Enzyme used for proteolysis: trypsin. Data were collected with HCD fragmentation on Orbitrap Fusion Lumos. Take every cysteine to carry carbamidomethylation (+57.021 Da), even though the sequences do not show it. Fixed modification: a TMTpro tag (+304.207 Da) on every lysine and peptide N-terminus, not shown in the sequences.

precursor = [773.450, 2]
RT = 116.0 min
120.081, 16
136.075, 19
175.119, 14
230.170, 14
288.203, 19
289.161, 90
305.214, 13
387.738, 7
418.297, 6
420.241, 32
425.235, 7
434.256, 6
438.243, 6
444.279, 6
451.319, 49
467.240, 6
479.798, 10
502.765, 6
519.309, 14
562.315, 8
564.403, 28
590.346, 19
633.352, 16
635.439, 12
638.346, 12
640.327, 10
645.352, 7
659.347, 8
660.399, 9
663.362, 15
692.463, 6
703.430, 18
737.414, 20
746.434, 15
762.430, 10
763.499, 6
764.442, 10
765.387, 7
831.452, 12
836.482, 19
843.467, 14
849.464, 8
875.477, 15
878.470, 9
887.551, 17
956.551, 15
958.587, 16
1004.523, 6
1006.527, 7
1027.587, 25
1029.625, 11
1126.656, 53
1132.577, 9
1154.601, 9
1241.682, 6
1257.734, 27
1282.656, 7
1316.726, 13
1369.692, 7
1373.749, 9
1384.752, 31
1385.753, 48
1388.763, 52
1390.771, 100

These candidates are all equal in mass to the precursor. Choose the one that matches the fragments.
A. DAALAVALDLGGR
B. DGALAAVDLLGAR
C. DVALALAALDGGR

Option C. Compare the matched b and y ions: 8 for A, 3 for B and 15 for C.

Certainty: firm
Annotated peaks: y3 (289.161); y12 (1126.656); b1 (420.241); b10 (1257.734); y11 (1027.587); b3 (590.346); b4 (703.430); b6 (887.551); b7 (958.587); y10 (956.551); y9 (843.467); y1 (175.119); b2 (519.309); tag ion (305.214); b8 (1029.625); parent-H2O^2 (764.442); y7 (659.347)